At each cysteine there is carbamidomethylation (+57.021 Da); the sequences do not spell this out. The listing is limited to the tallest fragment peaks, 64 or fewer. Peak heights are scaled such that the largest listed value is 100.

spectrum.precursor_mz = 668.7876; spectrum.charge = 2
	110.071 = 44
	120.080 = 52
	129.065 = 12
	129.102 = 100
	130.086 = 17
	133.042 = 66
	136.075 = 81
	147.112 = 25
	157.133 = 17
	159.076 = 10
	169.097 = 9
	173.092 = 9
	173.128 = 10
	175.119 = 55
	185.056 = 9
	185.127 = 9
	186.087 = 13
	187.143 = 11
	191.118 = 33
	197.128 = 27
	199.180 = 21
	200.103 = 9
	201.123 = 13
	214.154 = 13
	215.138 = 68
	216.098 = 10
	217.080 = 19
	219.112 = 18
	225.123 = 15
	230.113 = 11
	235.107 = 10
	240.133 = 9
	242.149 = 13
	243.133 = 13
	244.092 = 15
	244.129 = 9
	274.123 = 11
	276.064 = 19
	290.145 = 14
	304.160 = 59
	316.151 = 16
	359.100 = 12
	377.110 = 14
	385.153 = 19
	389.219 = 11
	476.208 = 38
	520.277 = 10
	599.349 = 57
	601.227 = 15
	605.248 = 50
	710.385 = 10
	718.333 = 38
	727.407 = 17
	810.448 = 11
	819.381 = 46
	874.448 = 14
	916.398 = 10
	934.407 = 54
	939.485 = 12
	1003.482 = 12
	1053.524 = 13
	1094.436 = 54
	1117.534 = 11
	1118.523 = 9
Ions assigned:
175.119 → y1
304.160 → y2
476.208 → y4
605.248 → y5
718.333 → y6
819.381 → y7
934.407 → y8
1094.436 → y9
243.133 → b2
916.398 → y8-H2O
225.123 → b2-H2O
385.153 → b3-H2O
601.227 → b5-H2O
215.138 → a2
359.100 → internal CDT-H2O
377.110 → internal CDT
133.042 → immonium C(cam)
Top hit: ELCDTLEGDER
How sure: 99%
Chemical formula: C52H85N15O24S; Intensity explained: 41%; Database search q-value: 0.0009; Residues whose order the peaks leave open: E1-L2, G8-D9

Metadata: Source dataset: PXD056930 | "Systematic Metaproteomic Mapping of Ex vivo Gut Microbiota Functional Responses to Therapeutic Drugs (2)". Ex vivo fecal microbiota cultured with drugs; proteins trypsin-digested; label-free nanoLC-MS/MS on C18 tip column, 1 h gradient, Orbitrap Exploris 480, DDA top-15 HCD. Conditions of this sample: organism: human gut metagenome; material: feces (ex vivo cultured gut microbiota). Protein digestion was performed with trypsin. The instrument in this experiment was Orbitrap Exploris 480; ions were fragmented by HCD.